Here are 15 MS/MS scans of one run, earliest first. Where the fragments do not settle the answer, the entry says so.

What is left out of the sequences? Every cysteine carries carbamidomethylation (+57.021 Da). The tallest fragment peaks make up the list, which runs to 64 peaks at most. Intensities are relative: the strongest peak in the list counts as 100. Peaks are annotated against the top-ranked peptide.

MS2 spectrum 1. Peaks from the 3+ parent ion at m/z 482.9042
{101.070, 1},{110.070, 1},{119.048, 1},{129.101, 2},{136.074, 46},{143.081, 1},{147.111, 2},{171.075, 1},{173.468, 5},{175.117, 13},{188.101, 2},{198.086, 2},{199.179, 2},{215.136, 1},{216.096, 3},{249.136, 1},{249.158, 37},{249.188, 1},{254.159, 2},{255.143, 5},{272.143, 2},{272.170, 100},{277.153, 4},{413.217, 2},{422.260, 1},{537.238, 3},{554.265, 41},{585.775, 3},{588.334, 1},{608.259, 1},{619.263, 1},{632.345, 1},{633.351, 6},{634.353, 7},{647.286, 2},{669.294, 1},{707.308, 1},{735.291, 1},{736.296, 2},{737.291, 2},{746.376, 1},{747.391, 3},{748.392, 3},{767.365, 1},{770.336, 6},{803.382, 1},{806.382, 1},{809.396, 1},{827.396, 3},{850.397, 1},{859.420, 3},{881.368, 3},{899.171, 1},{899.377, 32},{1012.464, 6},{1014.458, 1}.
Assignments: [(175.117, "y1 +R"), (272.170, "y2 +P"), (413.217, "y7++"), (585.775, "y10++ +ETD"), (277.153, "b2 +YI"), (254.159, "y2-H2O"), (255.143, "y2-NH3"), (249.158, "a2"), (554.265, "int(PANRD)"), (136.074, "Imm-Y")]
Candidate sequences:
1. YIETDPANRDPR (0.30)

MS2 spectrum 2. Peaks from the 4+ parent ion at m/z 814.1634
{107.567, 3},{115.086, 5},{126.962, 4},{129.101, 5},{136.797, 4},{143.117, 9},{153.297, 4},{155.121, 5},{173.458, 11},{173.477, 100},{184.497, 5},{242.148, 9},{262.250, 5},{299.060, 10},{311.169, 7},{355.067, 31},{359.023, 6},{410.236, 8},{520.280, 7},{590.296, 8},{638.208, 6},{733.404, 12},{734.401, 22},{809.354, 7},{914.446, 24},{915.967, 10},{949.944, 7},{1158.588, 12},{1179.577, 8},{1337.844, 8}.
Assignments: none made
Candidate sequences: no peptide assigned

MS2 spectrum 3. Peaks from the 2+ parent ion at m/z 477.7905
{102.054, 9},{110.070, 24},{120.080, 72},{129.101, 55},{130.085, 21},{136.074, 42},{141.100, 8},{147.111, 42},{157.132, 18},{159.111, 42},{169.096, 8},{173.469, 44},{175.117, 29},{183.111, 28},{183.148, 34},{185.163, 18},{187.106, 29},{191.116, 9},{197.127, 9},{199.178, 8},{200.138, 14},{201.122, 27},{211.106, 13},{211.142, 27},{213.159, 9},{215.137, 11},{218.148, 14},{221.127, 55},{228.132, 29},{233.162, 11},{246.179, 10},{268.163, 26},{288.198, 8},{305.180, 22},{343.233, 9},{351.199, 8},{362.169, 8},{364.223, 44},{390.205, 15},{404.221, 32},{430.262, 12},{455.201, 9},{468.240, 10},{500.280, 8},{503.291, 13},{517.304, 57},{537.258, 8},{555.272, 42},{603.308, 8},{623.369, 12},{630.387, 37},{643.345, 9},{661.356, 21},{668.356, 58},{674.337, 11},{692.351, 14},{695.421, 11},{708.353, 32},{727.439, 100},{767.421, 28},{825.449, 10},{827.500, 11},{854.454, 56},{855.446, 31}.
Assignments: [(175.117, "y1 +R"), (404.221, "y3 +TQ"), (517.304, "y4 +I"), (630.387, "y5 +L"), (727.439, "y6 +P"), (364.223, "y6++"), (228.132, "b2 +LN"), (500.280, "y4-NH3"), (211.106, "b2-NH3"), (200.138, "a2")]
Candidate sequences:
1. LNPLITQR (0.85)
Another precursor seems to contribute: VSVLSYSAK, 2+, precursor 477.27. Ions: y1 147.111, b2 187.106, y2 218.148, y3 305.180, y4 468.240, y5 555.272, y6 668.356, y7 767.421, y8 854.454

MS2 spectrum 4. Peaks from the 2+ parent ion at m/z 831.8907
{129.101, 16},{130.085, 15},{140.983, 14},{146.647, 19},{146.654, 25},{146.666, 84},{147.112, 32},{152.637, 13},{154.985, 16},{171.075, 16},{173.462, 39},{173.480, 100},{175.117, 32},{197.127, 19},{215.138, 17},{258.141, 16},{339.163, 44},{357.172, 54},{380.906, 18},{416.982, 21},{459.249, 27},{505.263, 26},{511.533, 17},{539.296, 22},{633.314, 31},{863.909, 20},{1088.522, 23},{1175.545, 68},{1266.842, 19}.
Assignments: [(147.112, "y1 +K"), (505.263, "y5"), (633.314, "y6 +Q"), (1088.522, "y10"), (1175.545, "y11 +S"), (357.172, "b3 +ELN"), (129.101, "y1-H2O"), (130.085, "y1-NH3"), (339.163, "b3-H2O"), (215.138, "a2")]
Candidate sequences:
1. ELNMSNNNLQDSGVK (0.65)
2. ELNMSNNNIQDSGVK (0.25)
The I/L forms fit the peaks equally well.

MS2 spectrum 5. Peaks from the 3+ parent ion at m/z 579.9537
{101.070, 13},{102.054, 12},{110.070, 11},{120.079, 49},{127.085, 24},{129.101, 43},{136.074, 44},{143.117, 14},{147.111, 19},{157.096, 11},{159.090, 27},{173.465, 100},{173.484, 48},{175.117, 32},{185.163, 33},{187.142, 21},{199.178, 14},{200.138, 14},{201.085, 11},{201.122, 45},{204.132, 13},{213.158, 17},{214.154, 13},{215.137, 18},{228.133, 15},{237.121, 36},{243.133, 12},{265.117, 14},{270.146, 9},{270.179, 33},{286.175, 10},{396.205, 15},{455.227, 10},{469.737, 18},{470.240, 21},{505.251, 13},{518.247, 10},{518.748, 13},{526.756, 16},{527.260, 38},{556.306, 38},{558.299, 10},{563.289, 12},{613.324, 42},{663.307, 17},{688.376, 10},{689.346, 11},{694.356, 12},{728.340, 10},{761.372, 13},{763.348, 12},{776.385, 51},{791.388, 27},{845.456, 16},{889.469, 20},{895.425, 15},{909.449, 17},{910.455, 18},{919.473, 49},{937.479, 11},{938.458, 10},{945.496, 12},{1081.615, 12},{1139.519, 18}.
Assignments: [(175.117, "y1 +R"), (937.479, "y7"), (526.756, "y8++ +D"), (1139.519, "y9 +S"), (663.307, "y10++ +W"), (763.348, "y12++ +AE"), (213.158, "b2 +IV"), (919.473, "y7-H2O"), (518.247, "y8-NH3++"), (185.163, "a2"), (101.070, "Imm-Q"), (102.054, "Imm-E"), (136.074, "Imm-Y"), (159.090, "Imm-W")]
Candidate sequences:
1. IVAEWSDYDQEVKR (0.70)

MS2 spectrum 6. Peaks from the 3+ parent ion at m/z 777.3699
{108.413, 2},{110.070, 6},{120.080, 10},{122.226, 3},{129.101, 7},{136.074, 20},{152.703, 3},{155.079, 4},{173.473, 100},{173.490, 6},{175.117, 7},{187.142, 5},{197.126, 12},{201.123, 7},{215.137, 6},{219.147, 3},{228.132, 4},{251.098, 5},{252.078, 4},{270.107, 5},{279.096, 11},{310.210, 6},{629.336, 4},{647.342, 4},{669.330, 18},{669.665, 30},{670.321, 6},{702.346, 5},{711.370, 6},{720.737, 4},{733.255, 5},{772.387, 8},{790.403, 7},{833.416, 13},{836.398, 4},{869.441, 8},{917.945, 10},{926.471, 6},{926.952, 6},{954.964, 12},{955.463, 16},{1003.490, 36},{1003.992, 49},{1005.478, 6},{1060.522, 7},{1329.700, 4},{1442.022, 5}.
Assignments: none made
Candidate sequences: unassigned

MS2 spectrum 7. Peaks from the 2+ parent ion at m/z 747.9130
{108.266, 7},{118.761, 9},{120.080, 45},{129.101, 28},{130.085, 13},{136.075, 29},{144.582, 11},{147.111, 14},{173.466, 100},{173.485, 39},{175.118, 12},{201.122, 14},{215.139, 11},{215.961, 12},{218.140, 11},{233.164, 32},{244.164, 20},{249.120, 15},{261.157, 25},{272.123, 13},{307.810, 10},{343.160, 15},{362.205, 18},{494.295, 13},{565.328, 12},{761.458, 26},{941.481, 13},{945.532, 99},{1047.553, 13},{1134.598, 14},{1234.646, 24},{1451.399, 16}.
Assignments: [(147.111, "y1 +K"), (494.295, "y4 +LSF"), (761.458, "y7 +PAV"), (945.532, "y9 +PS"), (1234.646, "y12 +TST"), (261.157, "b2 +IF"), (362.205, "b3 +T"), (129.101, "y1-H2O"), (130.085, "y1-NH3"), (233.164, "a2"), (201.122, "int(LS)"), (249.120, "int(FT)"), (565.328, "int(PSPAVL)"), (120.080, "Imm-F")]
Candidate sequences:
1. IFTSTPSPAVLSFK (0.90)

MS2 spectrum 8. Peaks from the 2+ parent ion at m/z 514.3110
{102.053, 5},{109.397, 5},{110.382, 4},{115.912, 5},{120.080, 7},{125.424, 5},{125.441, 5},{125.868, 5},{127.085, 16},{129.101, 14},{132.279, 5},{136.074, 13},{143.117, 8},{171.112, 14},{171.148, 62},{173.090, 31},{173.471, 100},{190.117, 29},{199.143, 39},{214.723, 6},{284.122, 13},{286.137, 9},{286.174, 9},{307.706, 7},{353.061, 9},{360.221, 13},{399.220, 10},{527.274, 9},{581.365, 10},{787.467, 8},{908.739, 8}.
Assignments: [(360.221, "y3 +NVK"), (199.143, "b2 +VV"), (581.365, "b6"), (129.101, "y1-H2O"), (171.148, "a2")]
Candidate sequences:
1. VVVPVSSNVK (0.45)

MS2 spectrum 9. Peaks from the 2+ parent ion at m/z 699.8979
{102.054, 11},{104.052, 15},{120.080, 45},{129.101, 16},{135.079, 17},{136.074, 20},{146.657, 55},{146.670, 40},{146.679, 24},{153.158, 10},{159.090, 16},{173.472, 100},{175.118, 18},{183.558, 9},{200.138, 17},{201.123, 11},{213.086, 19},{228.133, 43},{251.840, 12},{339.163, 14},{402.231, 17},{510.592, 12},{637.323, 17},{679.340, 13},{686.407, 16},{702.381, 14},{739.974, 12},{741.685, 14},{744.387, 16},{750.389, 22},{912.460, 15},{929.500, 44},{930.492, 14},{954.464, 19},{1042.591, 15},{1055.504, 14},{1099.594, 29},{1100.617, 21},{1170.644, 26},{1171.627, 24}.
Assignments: none made
Candidate sequences: no peptide assigned

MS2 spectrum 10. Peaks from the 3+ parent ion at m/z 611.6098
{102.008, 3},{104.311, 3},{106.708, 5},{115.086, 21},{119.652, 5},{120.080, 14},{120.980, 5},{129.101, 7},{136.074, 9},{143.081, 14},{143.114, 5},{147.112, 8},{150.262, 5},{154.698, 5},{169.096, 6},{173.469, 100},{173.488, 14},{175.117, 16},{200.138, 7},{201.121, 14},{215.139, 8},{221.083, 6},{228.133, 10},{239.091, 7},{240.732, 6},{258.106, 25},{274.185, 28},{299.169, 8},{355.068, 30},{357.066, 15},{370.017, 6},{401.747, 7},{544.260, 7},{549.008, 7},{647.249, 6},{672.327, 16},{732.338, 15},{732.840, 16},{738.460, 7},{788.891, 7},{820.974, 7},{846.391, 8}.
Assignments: none made
Candidate sequences: not identified

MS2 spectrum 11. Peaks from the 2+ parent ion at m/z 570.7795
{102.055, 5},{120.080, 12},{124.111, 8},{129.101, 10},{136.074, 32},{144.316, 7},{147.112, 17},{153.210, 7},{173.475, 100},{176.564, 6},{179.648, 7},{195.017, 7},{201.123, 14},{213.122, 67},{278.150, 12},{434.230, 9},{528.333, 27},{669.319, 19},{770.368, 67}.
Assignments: none made
Candidate sequences: no peptide assigned

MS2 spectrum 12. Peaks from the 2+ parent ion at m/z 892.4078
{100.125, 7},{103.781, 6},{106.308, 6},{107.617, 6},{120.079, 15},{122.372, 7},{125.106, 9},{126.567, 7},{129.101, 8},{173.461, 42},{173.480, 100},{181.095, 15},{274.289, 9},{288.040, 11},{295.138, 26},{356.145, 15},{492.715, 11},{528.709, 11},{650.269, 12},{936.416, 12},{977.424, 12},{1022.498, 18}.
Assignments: none made
Candidate sequences: not identified

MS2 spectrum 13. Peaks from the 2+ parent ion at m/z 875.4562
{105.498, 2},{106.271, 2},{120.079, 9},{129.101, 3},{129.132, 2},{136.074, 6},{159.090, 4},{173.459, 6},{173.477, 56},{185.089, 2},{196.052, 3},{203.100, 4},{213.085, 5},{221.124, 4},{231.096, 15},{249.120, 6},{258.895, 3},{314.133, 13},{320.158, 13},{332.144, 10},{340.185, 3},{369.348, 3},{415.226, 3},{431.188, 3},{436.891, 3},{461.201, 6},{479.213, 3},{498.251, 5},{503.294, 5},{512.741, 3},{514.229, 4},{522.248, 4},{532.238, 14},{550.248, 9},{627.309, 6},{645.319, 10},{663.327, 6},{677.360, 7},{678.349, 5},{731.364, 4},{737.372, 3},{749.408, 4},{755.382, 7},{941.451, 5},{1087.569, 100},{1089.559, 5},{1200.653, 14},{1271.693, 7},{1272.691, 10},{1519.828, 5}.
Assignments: none made
Candidate sequences: none found

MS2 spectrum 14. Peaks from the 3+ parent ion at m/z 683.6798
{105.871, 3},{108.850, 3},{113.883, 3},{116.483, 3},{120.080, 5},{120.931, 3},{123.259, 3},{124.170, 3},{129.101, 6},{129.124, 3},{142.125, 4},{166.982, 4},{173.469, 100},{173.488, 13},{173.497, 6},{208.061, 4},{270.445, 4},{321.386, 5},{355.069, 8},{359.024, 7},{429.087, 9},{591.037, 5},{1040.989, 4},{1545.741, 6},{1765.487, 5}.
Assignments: none made
Candidate sequences: none found

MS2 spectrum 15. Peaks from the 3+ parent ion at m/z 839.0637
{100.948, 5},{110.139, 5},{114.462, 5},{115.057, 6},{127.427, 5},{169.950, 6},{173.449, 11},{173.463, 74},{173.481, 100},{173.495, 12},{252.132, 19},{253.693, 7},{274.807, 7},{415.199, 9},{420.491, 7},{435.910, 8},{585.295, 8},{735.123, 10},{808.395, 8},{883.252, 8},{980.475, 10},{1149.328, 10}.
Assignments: none made
Candidate sequences: unidentified

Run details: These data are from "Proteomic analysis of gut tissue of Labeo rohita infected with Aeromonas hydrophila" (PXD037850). Organism: Labeo rohita. Conditions of this sample: material: intestine tissue; treatment: vehicle (PBS injection); time: 48 hours post infection. Digested with trypsin. These are HCD spectra acquired on Orbitrap Fusion.